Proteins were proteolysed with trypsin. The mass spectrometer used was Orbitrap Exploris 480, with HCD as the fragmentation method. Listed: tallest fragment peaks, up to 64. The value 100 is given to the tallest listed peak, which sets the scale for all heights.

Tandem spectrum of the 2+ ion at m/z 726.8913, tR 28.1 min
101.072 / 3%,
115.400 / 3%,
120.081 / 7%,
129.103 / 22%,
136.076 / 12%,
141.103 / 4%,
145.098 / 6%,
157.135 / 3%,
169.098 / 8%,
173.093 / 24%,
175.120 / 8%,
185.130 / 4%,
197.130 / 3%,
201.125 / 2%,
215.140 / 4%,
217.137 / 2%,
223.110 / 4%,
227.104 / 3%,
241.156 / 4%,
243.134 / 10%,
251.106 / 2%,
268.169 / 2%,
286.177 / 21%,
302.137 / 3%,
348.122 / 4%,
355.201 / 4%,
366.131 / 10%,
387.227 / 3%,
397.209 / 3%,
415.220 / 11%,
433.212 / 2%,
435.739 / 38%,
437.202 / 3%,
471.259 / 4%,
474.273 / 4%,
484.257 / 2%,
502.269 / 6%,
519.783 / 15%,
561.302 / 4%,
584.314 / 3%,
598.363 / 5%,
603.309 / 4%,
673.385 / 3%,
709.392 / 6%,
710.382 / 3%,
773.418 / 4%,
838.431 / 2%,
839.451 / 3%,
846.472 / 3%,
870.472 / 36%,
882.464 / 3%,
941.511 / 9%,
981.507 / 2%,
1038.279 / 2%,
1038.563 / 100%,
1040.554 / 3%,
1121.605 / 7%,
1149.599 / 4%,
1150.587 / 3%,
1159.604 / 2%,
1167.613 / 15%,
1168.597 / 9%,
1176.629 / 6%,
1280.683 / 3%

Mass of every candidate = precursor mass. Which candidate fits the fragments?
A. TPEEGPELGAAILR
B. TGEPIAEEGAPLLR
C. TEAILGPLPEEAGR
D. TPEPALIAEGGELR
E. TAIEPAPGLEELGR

E

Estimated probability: 99%
Peaks accounted for: 175.120 is y1 +R, 474.273 is y4 +ELG, 603.309 is y5 +E, 773.418 is y7 +GL, 870.472 is y8 +P, 435.739 is y8(2+), 941.511 is y9 +A, 471.259 is y9(2+), 1038.563 is y10 +P, 519.783 is y10(2+), 1167.613 is y11 +E, 584.314 is y11(2+), 1280.683 is y12 +I, 173.093 is b2 +TA, 286.177 is b3 +I, 415.220 is b4 +E, 1149.599 is y11-18, 1150.587 is y11-17, 268.169 is b3-18, 397.209 is b4-18, 145.098 is a2, 387.227 is a4, 141.103 is internal PA-28, 157.135 is internal AI-28, 169.098 is internal PA, 185.130 is internal AI, 215.140 is internal IE-28, 227.104 is internal EP, 243.134 is internal IE